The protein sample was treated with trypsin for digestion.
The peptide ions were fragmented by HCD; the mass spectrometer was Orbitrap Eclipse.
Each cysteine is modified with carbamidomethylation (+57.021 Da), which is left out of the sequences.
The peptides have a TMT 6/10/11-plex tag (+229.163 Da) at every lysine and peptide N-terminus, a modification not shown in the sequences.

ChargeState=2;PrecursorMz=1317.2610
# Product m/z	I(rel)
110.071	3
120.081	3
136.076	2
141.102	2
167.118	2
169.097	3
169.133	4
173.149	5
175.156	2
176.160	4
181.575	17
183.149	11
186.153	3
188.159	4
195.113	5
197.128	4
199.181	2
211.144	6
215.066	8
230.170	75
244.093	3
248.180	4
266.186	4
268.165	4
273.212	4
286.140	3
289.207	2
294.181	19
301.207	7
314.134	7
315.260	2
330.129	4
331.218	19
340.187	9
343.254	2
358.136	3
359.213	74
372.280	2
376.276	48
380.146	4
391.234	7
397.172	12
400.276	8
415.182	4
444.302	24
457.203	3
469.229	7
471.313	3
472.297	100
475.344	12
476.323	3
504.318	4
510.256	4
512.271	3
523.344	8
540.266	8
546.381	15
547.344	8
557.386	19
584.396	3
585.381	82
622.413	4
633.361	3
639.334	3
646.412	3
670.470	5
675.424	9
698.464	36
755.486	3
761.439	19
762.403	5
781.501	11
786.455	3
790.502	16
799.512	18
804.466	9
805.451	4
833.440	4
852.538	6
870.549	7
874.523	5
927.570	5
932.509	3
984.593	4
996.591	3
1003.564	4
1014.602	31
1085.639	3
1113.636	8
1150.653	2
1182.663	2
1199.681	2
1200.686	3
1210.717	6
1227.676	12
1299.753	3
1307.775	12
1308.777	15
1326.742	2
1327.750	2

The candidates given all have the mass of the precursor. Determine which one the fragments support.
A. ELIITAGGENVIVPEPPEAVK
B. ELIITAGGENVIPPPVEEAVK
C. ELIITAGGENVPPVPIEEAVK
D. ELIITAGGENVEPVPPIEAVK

C
Matched b and y ions by option: 16 for A, 17 for B, 19 for C and 16 for D.

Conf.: confident
Fragment matches: 376.276 = y1, 475.344 = y2, 546.381 = y3, 675.424 = y4, 804.466 = y5, 1014.602 = y7, 1210.717 = y9, 1307.775 = y10, 359.213 = b1, 472.297 = b2, 585.381 = b3, 698.464 = b4, 799.512 = b5, 870.549 = b6, 927.570 = b7, 984.593 = b8, 1113.636 = b9, 1227.676 = b10, 1326.742 = b11, 786.455 = y5-H2O, 996.591 = y7-H2O, 781.501 = b5-H2O, 852.538 = b6-H2O, 331.218 = a1, 444.302 = a2, 557.386 = a3, 670.470 = a4, 1085.639 = a9, 1199.681 = a10, 167.118 = internal PP-CO, 169.133 = internal VP-CO, 183.149 = internal PI-CO, 195.113 = internal PP, 197.128 = internal VP, 211.144 = internal PI, 244.093 = internal EN, 294.181 = internal VPP, 330.129 = internal EEA, 340.187 = internal PIE, 358.136 = internal GGEN, 391.234 = internal PPVP, 469.229 = internal PIEE, 504.318 = internal PPVPI, 540.266 = internal PIEEA, 633.361 = internal PPVPIE, 639.334 = internal PIEEAV, 230.170 = whole tag, 1200.686 = a10 13C, 1308.777 = y10 13C, 1327.750 = b11 13C